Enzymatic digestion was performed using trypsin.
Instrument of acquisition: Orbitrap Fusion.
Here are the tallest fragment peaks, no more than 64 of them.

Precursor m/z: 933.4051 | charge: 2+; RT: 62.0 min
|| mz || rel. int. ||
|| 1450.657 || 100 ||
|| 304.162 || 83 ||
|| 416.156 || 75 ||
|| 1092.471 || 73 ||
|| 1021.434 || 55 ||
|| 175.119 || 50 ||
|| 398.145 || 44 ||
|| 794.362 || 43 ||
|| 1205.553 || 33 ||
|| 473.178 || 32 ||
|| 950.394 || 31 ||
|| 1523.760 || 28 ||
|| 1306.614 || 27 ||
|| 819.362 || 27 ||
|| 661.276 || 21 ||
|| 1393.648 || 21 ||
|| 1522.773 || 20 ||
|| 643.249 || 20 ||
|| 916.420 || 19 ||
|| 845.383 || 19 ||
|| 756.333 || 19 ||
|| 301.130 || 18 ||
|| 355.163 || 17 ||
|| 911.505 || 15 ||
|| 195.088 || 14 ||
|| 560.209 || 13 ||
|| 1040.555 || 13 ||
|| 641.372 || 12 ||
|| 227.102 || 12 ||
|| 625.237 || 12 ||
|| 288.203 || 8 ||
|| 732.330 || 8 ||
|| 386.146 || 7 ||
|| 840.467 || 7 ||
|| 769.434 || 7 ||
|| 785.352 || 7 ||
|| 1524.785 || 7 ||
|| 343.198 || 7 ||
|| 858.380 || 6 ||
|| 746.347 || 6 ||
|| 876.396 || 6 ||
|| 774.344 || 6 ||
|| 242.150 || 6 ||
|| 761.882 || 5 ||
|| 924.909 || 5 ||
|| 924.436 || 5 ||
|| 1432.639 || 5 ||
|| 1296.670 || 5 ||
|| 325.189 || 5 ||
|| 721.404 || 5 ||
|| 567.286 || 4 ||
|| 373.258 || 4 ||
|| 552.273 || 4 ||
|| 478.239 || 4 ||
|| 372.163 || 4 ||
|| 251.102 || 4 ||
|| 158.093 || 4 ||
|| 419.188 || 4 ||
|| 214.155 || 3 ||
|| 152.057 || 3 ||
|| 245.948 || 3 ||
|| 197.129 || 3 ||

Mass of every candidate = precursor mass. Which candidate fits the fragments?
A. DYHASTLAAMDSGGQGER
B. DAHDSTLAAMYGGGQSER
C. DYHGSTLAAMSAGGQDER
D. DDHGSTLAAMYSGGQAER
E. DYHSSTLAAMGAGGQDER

Pick C, DYHGSTLAAMSAGGQDER.

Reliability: 0.99
Peak assignments: 158.093 is y1-NH3, 175.119 is y1, 195.088 is internal HG, 251.102 is a2, 301.130 is internal YH, 304.162 is y2, 398.145 is b3-H2O, 416.156 is b3, 419.188 is y3, 473.178 is b4, 560.209 is b5, 643.249 is b6-H2O, 732.330 is y7, 746.347 is a7, 756.333 is b7-H2O, 774.344 is b7, 785.352 is y16-H2O^2+, 794.362 is y16^2+, 819.362 is y8, 845.383 is b8, 916.420 is b9, 924.909 is precursor-NH3^2+, 950.394 is y9, 1021.434 is y10, 1092.471 is y11, 1205.553 is y12, 1306.614 is y13, 1393.648 is y14, 1432.639 is y15-H2O, 1450.657 is y15
Likely also present: QLTPEQQEAAGAGPNVVR (2+, m/z 932.98): 242.150 is b2, 343.198 is b3, 373.258 is y3, 641.372 is y6, 769.434 is y8, 840.467 is y9, 911.505 is y10, 1040.555 is y11, 1296.670 is y13